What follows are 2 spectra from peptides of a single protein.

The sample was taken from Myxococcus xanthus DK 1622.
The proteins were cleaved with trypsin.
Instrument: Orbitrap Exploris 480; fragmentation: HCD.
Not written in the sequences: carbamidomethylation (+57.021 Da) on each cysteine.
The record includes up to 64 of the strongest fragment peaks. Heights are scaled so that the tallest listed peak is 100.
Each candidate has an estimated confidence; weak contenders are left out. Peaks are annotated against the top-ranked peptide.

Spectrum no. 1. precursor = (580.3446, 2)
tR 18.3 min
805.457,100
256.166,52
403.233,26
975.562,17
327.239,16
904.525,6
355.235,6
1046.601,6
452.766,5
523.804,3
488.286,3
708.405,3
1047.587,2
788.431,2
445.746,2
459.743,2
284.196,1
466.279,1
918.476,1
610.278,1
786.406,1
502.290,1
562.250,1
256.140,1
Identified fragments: 805.457: y6 | 256.166: b3 | 403.233: y6++ | 975.562: y8 | 327.239: a4 | 904.525: y7 | 355.235: b4 | 1046.601: y9 | 452.766: y7++ | 523.804: y9++ | 488.286: y8++ | 708.405: y5 | 788.431: y6-NH3 | 466.279: y3
Possible sequences:
1. IAAVPEIYKR [99%]

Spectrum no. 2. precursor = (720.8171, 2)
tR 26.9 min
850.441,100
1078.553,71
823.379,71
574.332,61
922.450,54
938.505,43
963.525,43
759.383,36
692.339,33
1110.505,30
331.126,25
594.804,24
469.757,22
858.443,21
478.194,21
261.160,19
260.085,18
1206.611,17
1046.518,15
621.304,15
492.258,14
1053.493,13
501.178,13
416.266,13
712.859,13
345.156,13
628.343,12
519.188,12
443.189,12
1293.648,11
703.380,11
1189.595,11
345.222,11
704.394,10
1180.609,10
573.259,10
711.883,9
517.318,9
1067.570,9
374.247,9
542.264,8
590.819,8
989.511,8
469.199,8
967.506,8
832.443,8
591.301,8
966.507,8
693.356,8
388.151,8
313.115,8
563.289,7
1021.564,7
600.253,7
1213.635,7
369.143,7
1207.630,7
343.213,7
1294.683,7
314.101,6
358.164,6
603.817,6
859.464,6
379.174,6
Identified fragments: 823.379: y7 | 922.450: y8 | 759.383: y7-CH4SO | 692.339: y6 | 1110.505: y10 | 331.126: b4 | 260.085: b3 | 1046.518: y10-CH4SO | 621.304: y5 | 492.258: y4 | 1053.493: y9 | 501.178: b6-H2O | 628.343: y6-CH4SO | 519.188: b6 | 388.151: b5 | 313.115: b4-H2O | 600.253: b7-H2O | 379.174: y3
Possible sequences:
1. GSDAGMVMAELM(+15.99)GR [99%]
Apparently also in the isolation window: FSQDLEFGTAGLR/2 at m/z 720.86, with 345.222: y3 | 478.194: b4 | 574.332: y6 | 850.441: y8 | 963.525: y9 | 1078.553: y10 | 1206.611: y11 | 1293.648: y12

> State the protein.
Pyruvate dehydrogenase E1 component subunit alpha (pdhA, Q1D8Y8).

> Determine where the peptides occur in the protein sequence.
GSDAGMVMAELMGR (93-106), IAAVPEIYKR (203-212).

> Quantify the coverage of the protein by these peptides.
The protein has 389 residues and they cover 24 of them (6%).